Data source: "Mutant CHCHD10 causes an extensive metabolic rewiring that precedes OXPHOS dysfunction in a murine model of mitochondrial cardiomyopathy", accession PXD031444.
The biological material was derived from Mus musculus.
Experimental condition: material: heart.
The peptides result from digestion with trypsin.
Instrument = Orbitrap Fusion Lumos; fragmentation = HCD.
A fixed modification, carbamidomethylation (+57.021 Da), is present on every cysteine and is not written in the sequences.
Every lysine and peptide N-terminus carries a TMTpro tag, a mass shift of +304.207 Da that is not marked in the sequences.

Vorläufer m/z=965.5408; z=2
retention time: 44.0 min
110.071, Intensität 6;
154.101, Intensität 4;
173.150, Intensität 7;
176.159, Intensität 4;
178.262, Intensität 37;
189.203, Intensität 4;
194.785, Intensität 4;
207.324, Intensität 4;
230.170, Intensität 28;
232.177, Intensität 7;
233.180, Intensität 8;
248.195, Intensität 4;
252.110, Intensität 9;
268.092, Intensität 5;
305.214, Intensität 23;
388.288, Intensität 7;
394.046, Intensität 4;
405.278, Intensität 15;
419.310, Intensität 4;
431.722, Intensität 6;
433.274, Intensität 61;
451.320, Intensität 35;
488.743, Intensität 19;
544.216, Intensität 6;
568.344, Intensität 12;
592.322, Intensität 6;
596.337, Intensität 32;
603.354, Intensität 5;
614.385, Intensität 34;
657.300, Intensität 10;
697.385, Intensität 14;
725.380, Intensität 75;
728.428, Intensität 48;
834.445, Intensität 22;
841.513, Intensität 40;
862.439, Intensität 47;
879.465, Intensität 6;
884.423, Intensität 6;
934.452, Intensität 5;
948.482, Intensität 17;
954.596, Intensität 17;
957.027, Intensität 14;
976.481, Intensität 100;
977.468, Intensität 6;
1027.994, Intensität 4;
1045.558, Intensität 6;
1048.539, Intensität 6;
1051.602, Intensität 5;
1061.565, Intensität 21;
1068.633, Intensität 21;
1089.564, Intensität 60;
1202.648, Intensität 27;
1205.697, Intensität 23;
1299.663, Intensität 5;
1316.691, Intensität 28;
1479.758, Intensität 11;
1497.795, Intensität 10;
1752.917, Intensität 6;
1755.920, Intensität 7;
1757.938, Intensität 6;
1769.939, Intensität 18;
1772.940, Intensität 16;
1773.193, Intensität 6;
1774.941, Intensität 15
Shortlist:
* QYEHNIINYK: 99%
Theoretical neutral mass: 1929.0605 Da | Bond coverage: 9 of 9 | Observed mass: 1929.067 Da
Fragment ions: {"y1": 451.320, "y2": 614.385, "y3": 728.428, "y4": 841.513, "y5": 954.596, "y6": 1068.633, "y7": 1205.697, "y7²⁺": 603.354, "y9": 1497.795, "b1": 433.274, "b2": 596.337, "b3": 725.380, "b4": 862.439, "b5": 976.481, "b5²⁺": 488.743, "b6": 1089.564, "b7": 1202.648, "b8": 1316.691, "b9": 1479.758, "b8-NH3": 1299.663, "a1": 405.278, "a2": 568.344, "a3": 697.385, "a4": 834.445, "a5": 948.482, "a6": 1061.565, "parent-NH3²⁺": 957.027, "internal HN": 252.110, "internal YEHN": 544.216, "immonium H": 110.071, "intact tag": 305.214}